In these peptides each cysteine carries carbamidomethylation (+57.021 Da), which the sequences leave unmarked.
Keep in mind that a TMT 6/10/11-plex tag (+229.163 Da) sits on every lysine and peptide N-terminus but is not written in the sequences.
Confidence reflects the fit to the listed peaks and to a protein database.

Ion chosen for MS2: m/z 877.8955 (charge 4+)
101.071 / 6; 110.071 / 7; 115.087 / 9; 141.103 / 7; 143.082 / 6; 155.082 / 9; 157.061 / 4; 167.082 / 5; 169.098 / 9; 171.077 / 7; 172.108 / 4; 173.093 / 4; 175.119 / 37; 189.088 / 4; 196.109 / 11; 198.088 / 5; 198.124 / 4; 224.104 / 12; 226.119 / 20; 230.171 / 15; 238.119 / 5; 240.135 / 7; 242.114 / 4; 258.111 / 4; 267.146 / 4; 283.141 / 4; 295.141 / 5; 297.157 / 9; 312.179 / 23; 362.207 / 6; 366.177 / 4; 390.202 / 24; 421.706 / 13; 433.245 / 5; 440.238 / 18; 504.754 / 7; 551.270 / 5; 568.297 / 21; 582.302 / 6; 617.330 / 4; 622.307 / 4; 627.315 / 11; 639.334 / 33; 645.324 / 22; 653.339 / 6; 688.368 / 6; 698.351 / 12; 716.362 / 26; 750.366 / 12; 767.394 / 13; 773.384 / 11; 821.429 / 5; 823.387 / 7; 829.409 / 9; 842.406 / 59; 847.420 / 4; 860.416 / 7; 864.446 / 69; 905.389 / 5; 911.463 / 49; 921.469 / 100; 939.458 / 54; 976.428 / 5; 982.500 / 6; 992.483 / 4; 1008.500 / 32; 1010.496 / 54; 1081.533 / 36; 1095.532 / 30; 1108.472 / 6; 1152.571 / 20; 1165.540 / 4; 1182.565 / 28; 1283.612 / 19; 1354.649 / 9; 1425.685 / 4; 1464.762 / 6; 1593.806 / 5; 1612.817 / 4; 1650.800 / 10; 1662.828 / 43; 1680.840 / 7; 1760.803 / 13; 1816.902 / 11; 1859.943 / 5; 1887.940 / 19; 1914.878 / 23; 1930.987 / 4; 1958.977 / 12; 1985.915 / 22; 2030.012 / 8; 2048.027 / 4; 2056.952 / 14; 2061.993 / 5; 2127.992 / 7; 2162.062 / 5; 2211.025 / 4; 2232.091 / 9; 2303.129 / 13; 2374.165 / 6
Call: CAPSAGS[+79.9663]PAAAVGRES[+79.9663]PGAAATSSSGPQAQQHR
Match confidence: 0.99
Chemical formula: C133[13C]4H225N46[15N]O55P2S
Calculated monoisotopic mass: 3507.5555 Da
Mass error: -0.7 ppm
Share of listed intensity explained: 79%
Source protein: 7SK snRNA methylphosphate capping enzyme (MEPCE, Q7L2J0)
Location: 54-86
Species: Homo sapiens
Precursor neutral mass: 3507.553 Da
Explained peaks: 101.071: immonium Q | 110.071: immonium H | 115.087: AA-28 internal | 141.103: AP-28 internal | 143.082: AA internal | 155.082: PG internal | 169.098: AP internal | 171.077: TS-18 internal | 173.093: AT internal | 175.119: y_1 | 189.088: TS internal | 198.124: PQ-28 internal | 224.104: SGP-18 internal | 226.119: PQ internal | 230.171: tag ion | 240.135: PAA internal | 242.114: SGP internal | 283.141: GPQ internal | 297.157: PQA internal | 312.179: y_2 | 362.207: a_1 | 390.202: b_1 | 433.245: a_2 | 440.238: y_3 | 504.754: y_9^2 | 551.270: y_4-17 | 568.297: y_4 | 617.330: a_4 | 622.307: y_5-17 | 627.315: b_4-18 | 639.334: y_5 | 645.324: b_4 | 688.368: a_5 | 698.351: b_5-18 | 716.362: b_5 | 750.366: y_6-17 | 767.394: y_6 | 773.384: b_6 | 842.406: b_7-98 | 847.420: y_7-17 | 860.416: y_18-98^2 | 864.446: y_7 | 921.469: y_8 | 939.458: b_8-98 | 1008.500: y_9 | 1010.496: b_9-98 | 1081.533: b_10-98 | 1095.532: y_10 | 1108.472: b_9 | 1152.571: b_11-98 | 1165.540: y_23^2 | 1182.565: y_11 | 1283.612: y_12 | 1354.649: y_13 | 1425.685: y_14 | 1464.762: b_14-98 | 1593.806: b_15-98 | 1650.800: y_17 | 1760.803: b_16-98 | 1914.878: b_18-98 | 1985.915: b_19-98 | 2056.952: b_20-98 | 2061.993: y_21-98 | 2127.992: b_21-98 | 2232.091: y_23-98 | 2303.129: y_24-98 | 2374.165: y_25-98

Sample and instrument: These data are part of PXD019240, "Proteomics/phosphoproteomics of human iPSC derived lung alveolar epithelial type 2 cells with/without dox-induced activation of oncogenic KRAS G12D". Sample from Homo sapiens. Recorded for this sample: strain: iPSC line with NKX2-1 GFP and SFTPC tdTomato reporters; material: iPSC-derived alveolar epithelial type 2 cells; genotype: doxycycline-inducible KRAS G12D in AAVS1; extract: phosphopeptide enrichment; tmt mix: doxycycline vs vehicle. Digestion protease: trypsin. The mass spectrometer was Q Exactive HF-X. Note that fragments of known charge are reported as if singly charged.